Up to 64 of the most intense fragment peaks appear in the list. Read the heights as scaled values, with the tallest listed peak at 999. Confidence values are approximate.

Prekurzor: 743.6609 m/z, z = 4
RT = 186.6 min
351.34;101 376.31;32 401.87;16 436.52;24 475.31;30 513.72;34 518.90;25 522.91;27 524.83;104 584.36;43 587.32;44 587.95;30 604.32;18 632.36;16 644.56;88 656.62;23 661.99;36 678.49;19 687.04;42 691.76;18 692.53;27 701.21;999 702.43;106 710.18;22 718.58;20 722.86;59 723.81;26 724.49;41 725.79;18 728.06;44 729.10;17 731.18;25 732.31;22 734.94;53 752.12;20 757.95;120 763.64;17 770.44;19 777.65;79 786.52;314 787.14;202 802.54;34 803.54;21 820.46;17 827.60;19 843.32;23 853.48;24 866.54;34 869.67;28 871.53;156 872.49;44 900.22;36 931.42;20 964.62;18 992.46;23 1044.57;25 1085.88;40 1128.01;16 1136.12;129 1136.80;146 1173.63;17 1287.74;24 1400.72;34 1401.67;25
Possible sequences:
#1 [TMT6plex]-SIDSPDSLENIPEK[TMT6plex]WTPEVK[TMT6plex] (confident, 99%)
Molecular formula: C125[13C]12H218N27[15N]3O42 | Mass error: -0.5 ppm | Share of listed intensity explained: 50% | Cleavages seen: 11 of 19 | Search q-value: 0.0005 | Observed mass: 2970.614 Da | Specificity: one end was not made by the enzyme | Order not fixed by the main ion series: S1-S4, P5-S7, P12-K14, P17-E18
Peaks accounted for:
351.34;101(y4(2+)) 376.31;32(y1) 401.87;16(none) 436.52;24(none) 475.31;30(y2) 513.72;34(none) 518.90;25(none) 522.91;27(none) 524.83;104(none) 584.36;43(none) 587.32;44(none) 587.95;30(none) 604.32;18(none) 632.36;16(b4) 644.56;88(b10(2+)) 656.62;23(none) 661.99;36(none) 678.49;19(none) 687.04;42(none) 691.76;18(none) 692.53;27(none) 701.21;999(b11(2+) or y4) 702.43;106(none) 710.18;22(none) 718.58;20(none) 722.86;59(none) 723.81;26(none) 724.49;41(none) 725.79;18(none) 728.06;44(none) 729.10;17(none) 731.18;25(none) 732.31;22(none) 734.94;53(none) 752.12;20(none) 757.95;120(none) 763.64;17(none) 770.44;19(none) 777.65;79(none) 786.52;314(y9(2+)) 787.14;202(none) 802.54;34(y5) 803.54;21(y5 M+1) 820.46;17(none) 827.60;19(none) 843.32;23(y10(2+)) 853.48;24(none) 866.54;34(none) 869.67;28(none) 871.53;156(none) 872.49;44(none) 900.22;36(y11(2+)) 931.42;20(b7) 964.62;18(none) 992.46;23(b14(2+)) 1044.57;25(b8) 1085.88;40(none) 1128.01;16(none) 1136.12;129(b16(2+)) 1136.80;146(none) 1173.63;17(b9) 1287.74;24(b10) 1400.72;34(b11) 1401.67;25(b11 M+1)

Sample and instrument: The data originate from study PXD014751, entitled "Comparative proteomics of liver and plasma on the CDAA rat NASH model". This sample is of Rattus norvegicus origin. Sample conditions: strain: Han Wistar (RjHan:WI); time: 12 weeks on diet; diet: CDAA and CSAA animals mixed in one TMT plex. Protease for the digest: trypsin. Instrument = Orbitrap Fusion Lumos; fragmentation = CID. Low-resolution MS/MS; allow 0.5 m/z on fragment masses.